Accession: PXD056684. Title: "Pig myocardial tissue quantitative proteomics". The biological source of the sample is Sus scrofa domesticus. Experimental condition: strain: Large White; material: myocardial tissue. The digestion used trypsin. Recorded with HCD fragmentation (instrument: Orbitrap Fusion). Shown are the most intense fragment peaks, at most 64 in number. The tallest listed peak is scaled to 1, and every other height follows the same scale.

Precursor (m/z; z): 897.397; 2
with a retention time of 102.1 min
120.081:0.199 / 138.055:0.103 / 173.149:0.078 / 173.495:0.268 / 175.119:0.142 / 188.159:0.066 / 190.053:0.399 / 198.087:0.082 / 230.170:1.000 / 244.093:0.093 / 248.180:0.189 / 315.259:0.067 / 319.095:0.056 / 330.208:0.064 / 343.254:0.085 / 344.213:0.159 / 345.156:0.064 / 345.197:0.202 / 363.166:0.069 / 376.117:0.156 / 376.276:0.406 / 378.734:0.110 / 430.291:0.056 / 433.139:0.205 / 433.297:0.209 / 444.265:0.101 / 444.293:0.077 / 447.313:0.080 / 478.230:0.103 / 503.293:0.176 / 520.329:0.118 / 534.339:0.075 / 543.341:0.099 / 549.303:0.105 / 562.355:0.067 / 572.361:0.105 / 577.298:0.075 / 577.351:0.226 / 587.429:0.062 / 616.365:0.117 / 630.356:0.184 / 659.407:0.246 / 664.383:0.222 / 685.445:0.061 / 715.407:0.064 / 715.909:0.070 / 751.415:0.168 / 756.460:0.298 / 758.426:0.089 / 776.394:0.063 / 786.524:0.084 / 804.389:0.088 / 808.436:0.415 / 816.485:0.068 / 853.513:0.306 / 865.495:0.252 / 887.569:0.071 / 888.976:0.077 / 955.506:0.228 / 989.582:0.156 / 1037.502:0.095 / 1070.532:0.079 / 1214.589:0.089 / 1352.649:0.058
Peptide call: (+42.01)-M(+15.99)EGGFGSDFGSSGSGK(+229.16)
How sure: 99%
Explained intensity: 44%
Protein: Translocase of inner mitochondrial membrane 13 (TIMM13, A0A4X1VTJ6)
Location: 1-16
Species: Sus scrofa
Measured neutral mass: 1792.779 Da
Order not fixed by the main ion series: G6-S7
Peak annotations: 120.08 = imm. F | 190.05 = b1+ | 230.17 = intact tag | 244.09 = internal EGG | 319.10 = b2+ | 376.12 = b3+ | 376.28 = y1+ | 433.14 = b4+ | 433.30 = y2+ | 520.33 = y3+ | 577.35 = y4+ | 664.38 = y5+ | 751.42 = y6+ | 808.44 = y7+ | 955.51 = y8+ | 1070.53 = y9+ | 1214.59 = y11+